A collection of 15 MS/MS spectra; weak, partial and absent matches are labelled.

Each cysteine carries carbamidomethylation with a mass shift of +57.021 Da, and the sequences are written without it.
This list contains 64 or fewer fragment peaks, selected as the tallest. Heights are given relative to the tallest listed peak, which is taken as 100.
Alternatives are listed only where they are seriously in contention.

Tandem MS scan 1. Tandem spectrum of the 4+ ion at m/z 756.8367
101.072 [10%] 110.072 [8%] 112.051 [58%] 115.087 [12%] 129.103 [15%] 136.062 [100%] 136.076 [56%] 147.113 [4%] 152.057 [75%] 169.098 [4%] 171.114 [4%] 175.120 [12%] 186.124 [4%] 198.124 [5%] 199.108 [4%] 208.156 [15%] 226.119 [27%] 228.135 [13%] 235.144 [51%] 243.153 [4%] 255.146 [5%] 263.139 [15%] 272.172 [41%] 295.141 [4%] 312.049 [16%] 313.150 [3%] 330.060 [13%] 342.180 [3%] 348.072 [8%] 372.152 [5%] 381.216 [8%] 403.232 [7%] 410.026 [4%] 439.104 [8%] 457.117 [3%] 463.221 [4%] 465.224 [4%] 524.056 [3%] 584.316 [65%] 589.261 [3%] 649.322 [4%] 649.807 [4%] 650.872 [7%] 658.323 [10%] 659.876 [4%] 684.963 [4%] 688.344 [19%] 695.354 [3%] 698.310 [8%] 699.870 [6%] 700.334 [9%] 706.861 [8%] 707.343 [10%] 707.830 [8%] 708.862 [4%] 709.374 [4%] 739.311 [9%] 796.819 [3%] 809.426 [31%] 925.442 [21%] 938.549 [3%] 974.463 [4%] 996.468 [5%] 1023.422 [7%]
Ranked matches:
* YVTSNS(ph)PTS(ph)PTTVQQHAQQPQPSQPR: speculative
* YVTSNS(ph)PTSPTT(ph)VQQHAQQPQPSQPR: speculative
* YVTS(ph)NSPTS(ph)PTTVQQHAQQPQPSQPR: speculative
Same sequence; the site is what is uncertain.
Measured neutral mass: 3023.318 Da
Fragment matches for the first candidate: 101.072 [imm(Q)]; 110.072 [imm(H)]; 136.076 [imm(Y)]; 175.120 [y1]; 235.144 [a2]; 255.146 [y2-17]; 263.139 [b2]; 272.172 [y2]; 295.141 [internal QPS-18]; 313.150 [internal QPS]; 465.224 [internal QQHA]; 584.316 [y5]; 695.354 [y6-17]; 809.426 [y7]

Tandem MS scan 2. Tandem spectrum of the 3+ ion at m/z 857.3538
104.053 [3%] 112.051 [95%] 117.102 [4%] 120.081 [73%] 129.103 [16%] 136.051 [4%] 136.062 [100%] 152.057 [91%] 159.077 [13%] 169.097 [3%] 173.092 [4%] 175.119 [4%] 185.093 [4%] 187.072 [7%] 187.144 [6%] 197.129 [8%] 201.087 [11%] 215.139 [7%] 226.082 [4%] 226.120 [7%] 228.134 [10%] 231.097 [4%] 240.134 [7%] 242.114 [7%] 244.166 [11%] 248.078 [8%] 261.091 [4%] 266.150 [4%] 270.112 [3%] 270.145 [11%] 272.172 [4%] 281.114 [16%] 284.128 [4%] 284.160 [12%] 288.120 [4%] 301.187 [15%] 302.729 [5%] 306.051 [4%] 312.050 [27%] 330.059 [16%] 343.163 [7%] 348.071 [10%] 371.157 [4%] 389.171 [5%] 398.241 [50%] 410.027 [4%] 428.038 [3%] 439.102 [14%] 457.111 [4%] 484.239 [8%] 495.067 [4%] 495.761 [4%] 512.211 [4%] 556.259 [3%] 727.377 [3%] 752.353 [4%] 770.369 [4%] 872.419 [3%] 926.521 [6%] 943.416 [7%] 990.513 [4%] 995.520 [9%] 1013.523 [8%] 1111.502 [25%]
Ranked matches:
* VQDAEATETVSDADDT(ph)DSGNAPPGK: fair
* VQDAEATETVSDADDTDS(ph)GNAPPGK: speculative
Same sequence; the site is what is uncertain.
Measured neutral mass: 2569.040 Da
Fragment matches for the first candidate: 129.103 [y1-18]; 228.134 [b2]; 284.160 [y3-17]; 301.187 [y3]; 343.163 [b3]; 398.241 [y4]; 512.211 [y10^2+]; 727.377 [y8]

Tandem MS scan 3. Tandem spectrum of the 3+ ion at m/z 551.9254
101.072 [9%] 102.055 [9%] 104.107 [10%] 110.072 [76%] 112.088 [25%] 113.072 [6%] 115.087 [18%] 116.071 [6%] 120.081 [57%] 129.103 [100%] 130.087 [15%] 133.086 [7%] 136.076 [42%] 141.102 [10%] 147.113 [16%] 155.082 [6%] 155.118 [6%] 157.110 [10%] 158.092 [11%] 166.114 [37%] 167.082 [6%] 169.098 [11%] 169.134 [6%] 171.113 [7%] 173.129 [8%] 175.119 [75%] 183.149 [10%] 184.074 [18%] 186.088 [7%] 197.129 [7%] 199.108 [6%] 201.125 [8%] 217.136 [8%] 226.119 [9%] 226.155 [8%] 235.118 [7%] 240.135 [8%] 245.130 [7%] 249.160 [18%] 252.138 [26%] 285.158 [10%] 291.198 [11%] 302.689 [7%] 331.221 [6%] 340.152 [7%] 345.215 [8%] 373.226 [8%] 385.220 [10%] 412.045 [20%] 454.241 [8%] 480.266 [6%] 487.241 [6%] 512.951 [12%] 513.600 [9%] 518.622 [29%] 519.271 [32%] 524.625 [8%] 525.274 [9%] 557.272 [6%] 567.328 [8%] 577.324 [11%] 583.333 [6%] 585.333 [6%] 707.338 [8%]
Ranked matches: unassigned
Measured neutral mass: 1652.754 Da

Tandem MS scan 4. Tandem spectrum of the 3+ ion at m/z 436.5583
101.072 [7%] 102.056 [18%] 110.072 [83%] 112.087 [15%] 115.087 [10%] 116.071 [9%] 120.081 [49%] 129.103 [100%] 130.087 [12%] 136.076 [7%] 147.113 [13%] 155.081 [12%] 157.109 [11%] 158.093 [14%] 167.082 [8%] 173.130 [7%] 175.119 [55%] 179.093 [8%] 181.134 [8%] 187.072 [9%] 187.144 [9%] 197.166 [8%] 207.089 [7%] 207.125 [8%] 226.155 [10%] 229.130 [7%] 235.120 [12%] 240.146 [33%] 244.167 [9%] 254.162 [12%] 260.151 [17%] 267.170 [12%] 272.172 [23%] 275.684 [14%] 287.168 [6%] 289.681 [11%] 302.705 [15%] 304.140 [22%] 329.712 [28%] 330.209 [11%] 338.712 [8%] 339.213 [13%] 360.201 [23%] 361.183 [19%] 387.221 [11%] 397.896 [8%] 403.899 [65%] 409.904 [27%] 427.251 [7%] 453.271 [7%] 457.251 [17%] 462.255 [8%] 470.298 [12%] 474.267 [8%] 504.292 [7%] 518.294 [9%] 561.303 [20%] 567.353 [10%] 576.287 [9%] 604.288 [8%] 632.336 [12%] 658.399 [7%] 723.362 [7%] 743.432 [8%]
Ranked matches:
* RRPS(ph)VASLGER: firm
Measured neutral mass: 1306.653 Da
Order taken from the database: P3-V5, G9-E10
Fragment matches: 102.056 [imm(E)]; 112.087 [imm(R-17)]; 157.109 [b2^2+]; 158.093 [y1-17]; 175.119 [y1]; 240.146 [b4-98^2+]; 289.681 [b5-98^2+]; 361.183 [y3]; 403.899 [precursor-98^3+]; 474.267 [y4]; 518.294 [b10-98^2+]; 561.303 [y5]; 576.287 [y10^2+]; 632.336 [y6]

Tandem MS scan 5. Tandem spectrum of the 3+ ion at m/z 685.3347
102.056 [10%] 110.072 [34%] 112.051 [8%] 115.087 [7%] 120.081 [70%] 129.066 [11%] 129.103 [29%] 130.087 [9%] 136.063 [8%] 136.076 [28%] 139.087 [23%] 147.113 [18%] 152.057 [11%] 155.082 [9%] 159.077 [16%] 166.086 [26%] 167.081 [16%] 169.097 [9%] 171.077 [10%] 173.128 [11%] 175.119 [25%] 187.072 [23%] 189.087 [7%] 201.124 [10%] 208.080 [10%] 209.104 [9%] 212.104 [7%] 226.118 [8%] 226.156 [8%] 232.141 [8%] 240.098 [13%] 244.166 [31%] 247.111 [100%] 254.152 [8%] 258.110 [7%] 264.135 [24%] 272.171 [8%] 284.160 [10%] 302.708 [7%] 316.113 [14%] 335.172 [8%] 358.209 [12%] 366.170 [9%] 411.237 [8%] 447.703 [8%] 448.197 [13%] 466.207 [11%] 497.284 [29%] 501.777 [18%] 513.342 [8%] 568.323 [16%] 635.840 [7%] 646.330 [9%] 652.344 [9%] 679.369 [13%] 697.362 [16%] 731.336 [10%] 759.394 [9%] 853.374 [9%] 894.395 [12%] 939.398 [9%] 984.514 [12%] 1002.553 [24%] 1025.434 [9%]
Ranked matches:
* RASSSS(ph)ITSISSIEAPGPAR: speculative
* RASSSSIT(ph)SISSIEAPGPAR: speculative
* RASSS(ph)SITSISSIEAPGPAR: speculative
* RASS(ph)SSITSISSIEAPGPAR: speculative
Same sequence; the site is what is uncertain.
Measured neutral mass: 2052.982 Da
Fragment matches for the first candidate: 102.056 [imm(E)]; 175.119 [y1]; 497.284 [y5]; 568.323 [y6]; 697.362 [y7]; 939.398 [b9-18]; 984.514 [y10]

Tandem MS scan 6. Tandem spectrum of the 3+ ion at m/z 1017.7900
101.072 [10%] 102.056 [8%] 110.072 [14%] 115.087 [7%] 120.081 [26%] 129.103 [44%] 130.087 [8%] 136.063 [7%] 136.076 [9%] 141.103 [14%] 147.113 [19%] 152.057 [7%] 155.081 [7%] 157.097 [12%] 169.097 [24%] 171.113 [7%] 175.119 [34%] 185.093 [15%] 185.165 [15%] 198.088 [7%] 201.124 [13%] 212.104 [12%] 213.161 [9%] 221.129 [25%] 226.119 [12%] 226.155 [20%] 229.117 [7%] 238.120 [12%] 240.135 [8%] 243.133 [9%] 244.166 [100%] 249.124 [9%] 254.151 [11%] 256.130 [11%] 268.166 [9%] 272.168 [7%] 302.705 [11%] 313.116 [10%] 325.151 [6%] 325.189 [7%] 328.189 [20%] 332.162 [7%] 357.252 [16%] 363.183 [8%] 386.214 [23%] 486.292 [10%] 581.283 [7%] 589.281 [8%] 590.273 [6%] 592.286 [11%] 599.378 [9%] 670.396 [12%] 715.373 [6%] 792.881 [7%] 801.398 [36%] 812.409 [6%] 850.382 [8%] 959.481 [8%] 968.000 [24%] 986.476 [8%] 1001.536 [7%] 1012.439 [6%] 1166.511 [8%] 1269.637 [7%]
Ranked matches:
* MSADHYHGIATPAPPGAGGPQQSGNVS(ph)PGGR: tentative
* MSADHYHGIATPAPPGAGGPQQS(ph)GNVSPGGR: speculative
Same sequence; the site is what is uncertain.
Measured neutral mass: 3050.348 Da
Fragment matches for the first candidate: 101.072 [imm(Q)]; 110.072 [imm(H)]; 136.076 [imm(Y)]; 175.119 [y1]; 363.183 [y8-98^2+]; 386.214 [y4]; 801.398 [y18-98^2+]; 812.409 [y9-98]; 850.382 [y18^2+]; 1012.439 [b9]; 1166.511 [y11]

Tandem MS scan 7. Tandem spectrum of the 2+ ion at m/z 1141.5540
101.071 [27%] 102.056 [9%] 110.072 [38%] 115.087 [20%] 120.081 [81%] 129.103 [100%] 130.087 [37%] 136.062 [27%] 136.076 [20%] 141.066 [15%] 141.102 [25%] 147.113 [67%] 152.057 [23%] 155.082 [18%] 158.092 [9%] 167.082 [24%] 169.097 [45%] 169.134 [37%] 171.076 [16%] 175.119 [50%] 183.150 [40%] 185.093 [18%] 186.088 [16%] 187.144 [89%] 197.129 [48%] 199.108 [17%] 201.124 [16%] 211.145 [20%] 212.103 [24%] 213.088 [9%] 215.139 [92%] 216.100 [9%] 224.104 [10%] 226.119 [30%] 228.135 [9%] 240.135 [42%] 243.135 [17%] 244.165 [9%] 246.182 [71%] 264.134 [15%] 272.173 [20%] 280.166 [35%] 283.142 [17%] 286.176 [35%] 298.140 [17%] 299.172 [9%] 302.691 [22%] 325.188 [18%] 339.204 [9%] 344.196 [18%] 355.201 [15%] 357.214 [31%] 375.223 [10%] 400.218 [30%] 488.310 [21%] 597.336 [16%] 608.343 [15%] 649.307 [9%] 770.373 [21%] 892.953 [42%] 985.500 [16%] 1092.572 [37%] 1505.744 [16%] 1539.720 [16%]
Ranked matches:
* TLANPLS(ph)PTFREEEELEVK: good
Measured neutral mass: 2281.093 Da
Order taken from the database: T1-L2, P5-S7, P8-E15
Fragment matches: 102.056 [imm(E)]; 120.081 [imm(F)]; 129.103 [y1-18]; 130.087 [y1-17]; 147.113 [y1]; 158.092 [internal AN-28]; 183.150 [internal PL-28]; 186.088 [internal AN]; 187.144 [a2]; 197.129 [b2-18]; 199.108 [internal PT]; 211.145 [internal PL]; 212.103 [internal NP]; 215.139 [b2]; 243.135 [internal EL]; 246.182 [y2]; 283.142 [internal ANP]; 286.176 [b3]; 299.172 [internal LAN]; 325.188 [internal NPL]; 357.214 [y3-18]; 375.223 [y3]; 400.218 [b4]; 488.310 [y4]; 892.953 [y15-98^2+]; 985.500 [y17-98^2+]; 1092.572 [precursor-98^2+]; 1505.744 [y12]

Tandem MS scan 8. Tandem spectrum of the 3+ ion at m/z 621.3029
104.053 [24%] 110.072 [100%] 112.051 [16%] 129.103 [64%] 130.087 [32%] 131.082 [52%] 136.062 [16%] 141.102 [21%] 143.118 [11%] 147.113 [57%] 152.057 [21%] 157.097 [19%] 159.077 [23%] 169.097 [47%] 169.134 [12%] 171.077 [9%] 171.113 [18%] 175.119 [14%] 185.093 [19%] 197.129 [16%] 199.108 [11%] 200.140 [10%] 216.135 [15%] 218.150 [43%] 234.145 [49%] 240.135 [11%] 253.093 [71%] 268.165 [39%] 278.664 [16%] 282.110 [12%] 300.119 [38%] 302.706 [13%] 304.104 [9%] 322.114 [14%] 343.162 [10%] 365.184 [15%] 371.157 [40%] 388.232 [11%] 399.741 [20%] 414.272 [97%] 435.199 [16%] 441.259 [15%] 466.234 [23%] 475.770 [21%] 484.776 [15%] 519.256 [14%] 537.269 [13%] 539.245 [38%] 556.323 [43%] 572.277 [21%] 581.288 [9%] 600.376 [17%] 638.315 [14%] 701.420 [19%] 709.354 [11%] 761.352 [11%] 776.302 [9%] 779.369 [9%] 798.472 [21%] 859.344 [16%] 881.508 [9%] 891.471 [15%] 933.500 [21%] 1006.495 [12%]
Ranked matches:
* SAPSDAPAVST(ph)PTSVPVAK: good
* SAPSDAPAVS(ph)TPTSVPVAK: speculative
Same sequence; the site is what is uncertain.
Measured neutral mass: 1860.887 Da
Order taken from the database: S1-A2, P3-S4, D5-T11, S14-V15, P16-V17
Fragment matches for the first candidate: 129.103 [y1-18]; 130.087 [y1-17]; 131.082 [a2]; 147.113 [y1]; 159.077 [b2]; 200.140 [y2-18]; 218.150 [y2]; 240.135 [internal APA]; 268.165 [internal PAV]; 282.110 [internal PSD-18]; 300.119 [internal PSD]; 343.162 [b4]; 371.157 [internal APSD]; 399.741 [y8^2+]; 414.272 [y4]; 441.259 [y9-98^2+]; 484.776 [y10-98^2+]; 539.245 [internal PSDAPA]; 600.376 [y6]; 701.420 [y7]; 798.472 [y8]; 881.508 [y9-98]

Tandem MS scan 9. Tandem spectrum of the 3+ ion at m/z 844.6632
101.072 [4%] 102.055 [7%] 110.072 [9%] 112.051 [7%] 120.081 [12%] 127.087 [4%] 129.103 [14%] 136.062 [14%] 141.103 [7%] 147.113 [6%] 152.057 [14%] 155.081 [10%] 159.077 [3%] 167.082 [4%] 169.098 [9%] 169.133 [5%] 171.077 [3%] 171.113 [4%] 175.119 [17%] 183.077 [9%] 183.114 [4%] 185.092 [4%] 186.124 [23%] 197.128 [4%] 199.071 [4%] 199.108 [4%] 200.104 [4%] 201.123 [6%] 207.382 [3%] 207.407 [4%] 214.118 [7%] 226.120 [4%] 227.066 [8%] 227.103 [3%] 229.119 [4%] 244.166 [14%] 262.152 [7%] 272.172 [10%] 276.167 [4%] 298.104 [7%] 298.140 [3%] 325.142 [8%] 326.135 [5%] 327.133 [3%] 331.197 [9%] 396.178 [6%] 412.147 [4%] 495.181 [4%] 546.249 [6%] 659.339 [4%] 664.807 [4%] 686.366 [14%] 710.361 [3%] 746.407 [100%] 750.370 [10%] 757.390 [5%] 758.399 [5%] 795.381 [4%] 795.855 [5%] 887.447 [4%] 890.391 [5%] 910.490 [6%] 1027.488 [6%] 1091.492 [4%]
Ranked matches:
* NVEEDNESDLS(ph)EPEDPM(ox)MLSR: fair
* NVEEDNES(ph)DLSEPEDPM(ox)MLSR: speculative
* NVEEDNES(ph)DLSEPEDPMM(ox)LSR: speculative
Same sequence; the site is what is uncertain.
Measured neutral mass: 2530.968 Da
Fragment matches for the first candidate: 102.055 [imm(E)]; 175.119 [y1]; 186.124 [a2]; 214.118 [b2]; 262.152 [y2]; 326.135 [b3-17]; 546.249 [y9^2+]; 686.366 [y6-64]; 750.370 [y6]; 1027.488 [y9-64]; 1091.492 [y9]

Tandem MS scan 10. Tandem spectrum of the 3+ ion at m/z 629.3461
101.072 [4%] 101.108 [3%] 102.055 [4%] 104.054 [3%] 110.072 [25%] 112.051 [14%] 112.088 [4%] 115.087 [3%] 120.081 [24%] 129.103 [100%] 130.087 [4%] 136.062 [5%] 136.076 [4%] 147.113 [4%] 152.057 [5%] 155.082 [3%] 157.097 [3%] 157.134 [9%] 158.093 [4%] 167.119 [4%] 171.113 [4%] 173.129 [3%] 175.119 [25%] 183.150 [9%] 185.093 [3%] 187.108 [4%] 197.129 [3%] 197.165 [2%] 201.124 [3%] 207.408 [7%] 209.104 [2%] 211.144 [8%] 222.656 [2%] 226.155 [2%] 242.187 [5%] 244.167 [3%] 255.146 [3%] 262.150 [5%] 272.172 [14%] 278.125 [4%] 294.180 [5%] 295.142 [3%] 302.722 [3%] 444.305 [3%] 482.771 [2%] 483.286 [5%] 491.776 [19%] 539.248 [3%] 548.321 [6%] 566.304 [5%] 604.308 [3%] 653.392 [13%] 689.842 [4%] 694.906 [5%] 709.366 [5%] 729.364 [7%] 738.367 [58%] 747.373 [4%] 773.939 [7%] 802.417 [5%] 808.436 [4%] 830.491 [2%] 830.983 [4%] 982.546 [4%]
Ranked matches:
* KLSAT(ph)PILPPQTDLRR: good
Measured neutral mass: 1885.016 Da
Order taken from the database: K1-L2, S3-T5, P6-I7, P9-D13, L14-R15
Fragment matches: 101.072 [imm(Q)]; 101.108 [a1]; 112.088 [imm(R-17)]; 158.093 [y1-17]; 175.119 [y1]; 222.656 [y3^2+]; 242.187 [b2]; 444.305 [y3]; 482.771 [y8-18^2+]; 491.776 [y8^2+]; 539.248 [internal PPQTD]; 548.321 [y9^2+]; 653.392 [y11^2+]; 694.906 [y12-98^2+]; 773.939 [y14-98^2+]; 982.546 [y8]

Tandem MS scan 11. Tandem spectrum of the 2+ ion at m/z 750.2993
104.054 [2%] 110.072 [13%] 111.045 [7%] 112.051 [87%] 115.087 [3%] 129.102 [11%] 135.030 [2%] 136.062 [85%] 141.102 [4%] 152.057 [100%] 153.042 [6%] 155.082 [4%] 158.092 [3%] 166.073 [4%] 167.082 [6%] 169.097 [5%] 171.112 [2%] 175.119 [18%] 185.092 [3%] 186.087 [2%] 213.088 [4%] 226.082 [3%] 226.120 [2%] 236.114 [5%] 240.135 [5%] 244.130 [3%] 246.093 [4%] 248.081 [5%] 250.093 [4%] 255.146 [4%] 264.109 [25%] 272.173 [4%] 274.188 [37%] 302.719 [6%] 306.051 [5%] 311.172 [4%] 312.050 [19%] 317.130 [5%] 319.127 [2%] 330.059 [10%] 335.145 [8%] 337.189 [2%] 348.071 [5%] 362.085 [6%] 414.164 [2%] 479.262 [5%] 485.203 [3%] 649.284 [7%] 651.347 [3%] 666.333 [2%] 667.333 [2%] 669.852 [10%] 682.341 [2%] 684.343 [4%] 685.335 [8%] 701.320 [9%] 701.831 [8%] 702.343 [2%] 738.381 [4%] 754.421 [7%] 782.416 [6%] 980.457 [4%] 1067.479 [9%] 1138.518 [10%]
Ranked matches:
* S(ph)GHASGNTSMTDVR: good
Measured neutral mass: 1498.584 Da
Order taken from the database: S1-H3, G6-D12
Fragment matches: 104.054 [imm(M)]; 110.072 [imm(H)]; 158.092 [y1-17]; 175.119 [y1]; 264.109 [b3-98]; 274.188 [y2]; 335.145 [b4-98]; 362.085 [b3]; 701.320 [precursor-98^2+]; 980.457 [y9]; 1067.479 [y10]; 1138.518 [y11]

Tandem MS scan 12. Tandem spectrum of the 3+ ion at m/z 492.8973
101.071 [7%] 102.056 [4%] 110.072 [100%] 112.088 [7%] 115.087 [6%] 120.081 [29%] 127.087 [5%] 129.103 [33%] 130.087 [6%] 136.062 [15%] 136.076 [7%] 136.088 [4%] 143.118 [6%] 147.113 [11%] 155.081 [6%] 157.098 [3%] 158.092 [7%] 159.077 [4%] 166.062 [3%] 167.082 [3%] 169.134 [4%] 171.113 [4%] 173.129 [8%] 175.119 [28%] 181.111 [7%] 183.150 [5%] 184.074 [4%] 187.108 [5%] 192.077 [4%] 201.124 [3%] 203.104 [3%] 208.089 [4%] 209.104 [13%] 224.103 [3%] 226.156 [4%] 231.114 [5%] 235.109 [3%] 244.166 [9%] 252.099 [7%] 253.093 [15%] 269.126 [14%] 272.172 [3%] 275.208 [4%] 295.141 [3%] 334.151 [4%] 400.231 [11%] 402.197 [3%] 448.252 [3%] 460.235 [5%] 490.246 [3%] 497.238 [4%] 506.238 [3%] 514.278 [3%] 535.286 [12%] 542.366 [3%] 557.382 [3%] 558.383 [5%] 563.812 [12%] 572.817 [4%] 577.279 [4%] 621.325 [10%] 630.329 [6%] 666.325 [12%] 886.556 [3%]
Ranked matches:
* HDVAMSRLS(ph)PAGR: fair
* HDVAMS(ph)RLSPAGR: speculative
Same sequence; the site is what is uncertain.
Measured neutral mass: 1475.670 Da
Fragment matches for the first candidate: 110.072 [imm(H)]; 112.088 [imm(R-17)]; 158.092 [y1-17]; 175.119 [y1]; 253.093 [b2]; 334.151 [b3-18]; 400.231 [y4]; 460.235 [precursor-98^3+]; 490.246 [b9-98^2+]; 514.278 [y10-98^2+]; 563.812 [y11-98^2+]; 621.325 [y12-98^2+]

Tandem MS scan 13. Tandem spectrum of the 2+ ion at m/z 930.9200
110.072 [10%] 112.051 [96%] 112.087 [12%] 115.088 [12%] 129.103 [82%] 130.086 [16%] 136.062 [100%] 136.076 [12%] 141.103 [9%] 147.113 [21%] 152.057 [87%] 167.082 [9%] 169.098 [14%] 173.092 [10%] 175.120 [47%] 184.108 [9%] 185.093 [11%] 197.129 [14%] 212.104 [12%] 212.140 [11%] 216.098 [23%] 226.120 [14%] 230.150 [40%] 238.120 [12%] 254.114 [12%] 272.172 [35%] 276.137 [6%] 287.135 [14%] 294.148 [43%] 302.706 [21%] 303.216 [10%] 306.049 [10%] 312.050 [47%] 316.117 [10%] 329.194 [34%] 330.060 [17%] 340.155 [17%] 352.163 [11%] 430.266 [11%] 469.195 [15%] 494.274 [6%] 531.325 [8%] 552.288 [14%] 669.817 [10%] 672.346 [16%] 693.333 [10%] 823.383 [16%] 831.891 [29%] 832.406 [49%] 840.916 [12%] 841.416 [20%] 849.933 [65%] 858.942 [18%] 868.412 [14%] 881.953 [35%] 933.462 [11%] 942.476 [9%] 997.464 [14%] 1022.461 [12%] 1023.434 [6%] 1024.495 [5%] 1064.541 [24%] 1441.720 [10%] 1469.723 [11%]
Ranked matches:
* TARPGS(ph)GQGMVSSASIM(ox)K: fair
* TARPGSGQGMVS(ph)SASIM(ox)K: speculative
* TARPGSGQGMVSS(ph)ASIM(ox)K: speculative
Same sequence; the site is what is uncertain.
Measured neutral mass: 1859.825 Da
Fragment matches for the first candidate: 112.087 [imm(R-17)]; 129.103 [y1-18]; 130.086 [y1-17]; 147.113 [y1]; 173.092 [b2]; 230.150 [y2-64]; 276.137 [y2-18]; 294.148 [y2]; 329.194 [b3]; 430.266 [y4-64]; 552.288 [b6-98]; 1024.495 [b11-98]; 1469.723 [b16-98]

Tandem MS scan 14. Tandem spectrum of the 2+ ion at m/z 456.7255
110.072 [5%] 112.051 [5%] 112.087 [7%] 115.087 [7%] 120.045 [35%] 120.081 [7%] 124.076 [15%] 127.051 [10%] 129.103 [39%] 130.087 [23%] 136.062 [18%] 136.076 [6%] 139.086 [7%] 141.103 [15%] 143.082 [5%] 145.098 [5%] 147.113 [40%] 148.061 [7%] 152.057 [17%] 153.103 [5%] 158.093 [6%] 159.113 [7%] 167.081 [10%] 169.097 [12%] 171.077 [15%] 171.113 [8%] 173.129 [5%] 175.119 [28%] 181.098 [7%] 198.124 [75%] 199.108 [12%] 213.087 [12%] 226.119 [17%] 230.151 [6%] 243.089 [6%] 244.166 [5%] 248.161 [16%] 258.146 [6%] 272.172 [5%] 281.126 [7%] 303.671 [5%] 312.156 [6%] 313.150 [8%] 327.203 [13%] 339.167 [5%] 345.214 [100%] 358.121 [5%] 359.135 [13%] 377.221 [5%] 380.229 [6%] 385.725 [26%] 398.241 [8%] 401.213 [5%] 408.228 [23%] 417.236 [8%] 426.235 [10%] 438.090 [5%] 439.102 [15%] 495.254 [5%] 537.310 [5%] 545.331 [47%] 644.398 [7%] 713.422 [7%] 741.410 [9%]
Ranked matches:
* TS(ph)VSLPTK: fair
* T(ph)SVSLPTK: speculative
Same sequence; the site is what is uncertain.
Measured neutral mass: 911.436 Da
Fragment matches for the first candidate: 129.103 [y1-18]; 130.087 [y1-17]; 147.113 [y1]; 171.077 [b2-98]; 230.151 [y2-18]; 248.161 [y2]; 327.203 [y3-18]; 345.214 [y3]; 545.331 [y5]; 644.398 [y6]; 713.422 [y7-98]

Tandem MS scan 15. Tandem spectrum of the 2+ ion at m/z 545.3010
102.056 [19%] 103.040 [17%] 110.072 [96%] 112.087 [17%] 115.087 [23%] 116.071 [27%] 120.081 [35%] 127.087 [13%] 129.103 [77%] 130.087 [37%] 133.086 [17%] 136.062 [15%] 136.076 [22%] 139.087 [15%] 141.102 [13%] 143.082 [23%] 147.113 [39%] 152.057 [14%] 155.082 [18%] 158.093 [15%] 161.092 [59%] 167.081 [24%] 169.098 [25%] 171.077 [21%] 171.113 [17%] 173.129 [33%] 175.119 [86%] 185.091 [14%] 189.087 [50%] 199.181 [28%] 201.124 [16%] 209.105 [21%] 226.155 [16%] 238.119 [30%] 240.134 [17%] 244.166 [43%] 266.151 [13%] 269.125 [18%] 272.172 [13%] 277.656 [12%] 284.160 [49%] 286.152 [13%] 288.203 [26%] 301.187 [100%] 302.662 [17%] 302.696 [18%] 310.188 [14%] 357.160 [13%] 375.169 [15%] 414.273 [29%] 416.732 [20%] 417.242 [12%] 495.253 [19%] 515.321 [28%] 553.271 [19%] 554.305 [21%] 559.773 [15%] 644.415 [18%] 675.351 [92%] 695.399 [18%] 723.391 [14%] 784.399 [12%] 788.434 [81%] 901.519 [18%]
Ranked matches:
* TSIICTIGPK: firm
Measured neutral mass: 1088.587 Da
Order taken from the database: T1-S2
Fragment matches: 129.103 [y1-18]; 130.087 [y1-17]; 147.113 [y1]; 161.092 [a2]; 171.077 [b2-18]; 189.087 [b2]; 226.155 [y2-18]; 244.166 [y2]; 284.160 [b3-18]; 301.187 [y3]; 357.160 [internal ICT-18]; 375.169 [internal ICT]; 414.273 [y4]; 515.321 [y5]; 675.351 [y6]; 788.434 [y7]; 901.519 [y8]

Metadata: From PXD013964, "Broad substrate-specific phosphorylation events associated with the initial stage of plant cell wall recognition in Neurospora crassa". Source organism: Neurospora crassa. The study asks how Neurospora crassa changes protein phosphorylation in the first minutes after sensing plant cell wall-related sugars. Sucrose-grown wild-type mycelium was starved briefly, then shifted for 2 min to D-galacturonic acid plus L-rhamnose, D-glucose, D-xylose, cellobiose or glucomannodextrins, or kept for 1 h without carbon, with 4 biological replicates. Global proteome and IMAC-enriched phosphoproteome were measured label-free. The proteins were cleaved with trypsin. MS/MS acquired on Q Exactive.